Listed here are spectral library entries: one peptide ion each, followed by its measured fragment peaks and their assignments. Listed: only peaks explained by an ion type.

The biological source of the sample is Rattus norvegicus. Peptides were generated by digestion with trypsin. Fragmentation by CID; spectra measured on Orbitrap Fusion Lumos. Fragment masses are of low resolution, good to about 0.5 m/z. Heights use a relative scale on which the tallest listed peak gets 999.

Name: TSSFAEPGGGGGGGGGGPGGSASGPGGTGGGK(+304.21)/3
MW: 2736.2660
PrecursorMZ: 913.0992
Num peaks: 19
451.34 23 y(1)
467.89 44 y(8) 2+
496.43 50 y(9) 2+
565.32 35 y(3)
605.27 105 b(6)-H2O or y(4)-NH3
622.34 68 y(4)
623.22 170 b(6)
624.22 64 b(6) iso1
723.42 28 y(5)
724.59 53 y(15) 2+
780.42 24 y(6)
781.56 29 y(17) 2+
810.01 25 y(18) 2+
838.68 34 y(19) 2+
895.40 52 y(21) 2+
1049.28 239 y(26)-H2O 2+ or b(28)-H2O 2+
1058.32 999 y(26) 2+ or b(28) 2+
1122.83 123 y(27) 2+
1290.54 22 b(17)
Posterior probability: 99%